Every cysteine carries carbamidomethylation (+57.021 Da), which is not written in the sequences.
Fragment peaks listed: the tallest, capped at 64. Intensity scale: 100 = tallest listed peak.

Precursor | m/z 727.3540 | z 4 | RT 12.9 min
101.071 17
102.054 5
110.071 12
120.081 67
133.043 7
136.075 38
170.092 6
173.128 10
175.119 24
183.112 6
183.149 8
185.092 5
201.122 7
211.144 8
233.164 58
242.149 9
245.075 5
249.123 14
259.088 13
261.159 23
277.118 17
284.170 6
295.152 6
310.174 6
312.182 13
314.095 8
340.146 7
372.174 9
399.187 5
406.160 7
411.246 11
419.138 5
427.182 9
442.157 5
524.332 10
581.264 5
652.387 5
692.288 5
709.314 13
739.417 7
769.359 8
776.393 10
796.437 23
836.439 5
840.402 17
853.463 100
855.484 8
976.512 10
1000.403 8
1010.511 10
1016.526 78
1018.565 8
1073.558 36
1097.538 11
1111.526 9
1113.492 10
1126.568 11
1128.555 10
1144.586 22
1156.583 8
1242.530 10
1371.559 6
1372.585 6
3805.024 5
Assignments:
  175.12 y1
  312.18 y2
  411.25 y3
  524.33 y4
  652.39 y5
  739.42 y6
  796.44 y7
  853.46 y8
  1016.53 y9
  1144.59 y10
  261.16 b2
  295.15 y2-17
  836.44 y8-17
  1126.57 y10-18
  233.16 a2
  173.13 int(LS-28)
  183.11 int(LS-18)
  201.12 int(LS)
  242.15 int(LQ)
  245.08 int(ED)
  249.12 int(FE-28)
  277.12 int(FE)
  372.17 int(EEL)
  406.16 int(FEE)
  101.07 imm Q
  102.05 imm E
  110.07 imm H
  120.08 imm F
  136.08 imm Y
Candidates, best first:
#1 LFEELYEDHGDTLSLQYGGSQLVHR 90%
Elemental formula: C129H192N34O43
Calculated mass: 2905.3883 Da
Precursor mass error: -0.5 ppm
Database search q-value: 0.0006
Order taken from the database: L1-F2, E3-L15

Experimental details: The peptides come from proteins digested with trypsin. Acquisition was done on Orbitrap Fusion Lumos.